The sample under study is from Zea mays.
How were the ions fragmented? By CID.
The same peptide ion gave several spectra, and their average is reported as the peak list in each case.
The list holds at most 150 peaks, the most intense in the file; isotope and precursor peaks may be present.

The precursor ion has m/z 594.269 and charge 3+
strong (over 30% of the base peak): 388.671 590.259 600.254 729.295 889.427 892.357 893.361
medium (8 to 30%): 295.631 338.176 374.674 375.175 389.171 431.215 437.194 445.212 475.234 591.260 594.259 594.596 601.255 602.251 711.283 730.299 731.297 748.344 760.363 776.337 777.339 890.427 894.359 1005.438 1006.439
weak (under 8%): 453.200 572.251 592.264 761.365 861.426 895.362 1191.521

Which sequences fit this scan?
HSLHDWLYEYMMR (confident, 99%)

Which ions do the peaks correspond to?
[(295.631, "b5++"), (338.176, "b3"), (388.671, "b6++"), (389.171, "b6++ isotope"), (437.194, "y3"), (445.212, "b7++"), (453.200, "internal SLHD"), (475.234, "b4"), (572.251, "b5-H2O"), (590.259, "b5"), (591.260, "b5 isotope"), (592.264, "internal WLYE"), (594.259, "prec+++"), (594.596, "prec+++ isotope"), (600.254, "y4"), (601.255, "y4 isotope"), (602.251, "y4 2nd isotope"), (711.283, "y5-H2O"), (729.295, "y5"), (730.299, "y5 isotope"), (731.297, "y5 2nd isotope"), (748.344, "a6"), (776.337, "b6"), (777.339, "b6 isotope"), (892.357, "y6"), (893.361, "y6 isotope"), (894.359, "y6 2nd isotope"), (895.362, "y6 3rd isotope"), (1005.438, "y7"), (1006.439, "y7 isotope"), (1191.521, "y8")]

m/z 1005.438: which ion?
Assignment for m/z 1005.438: y7, i.e. the last 7 residues (LYEYMMR), charge 1+.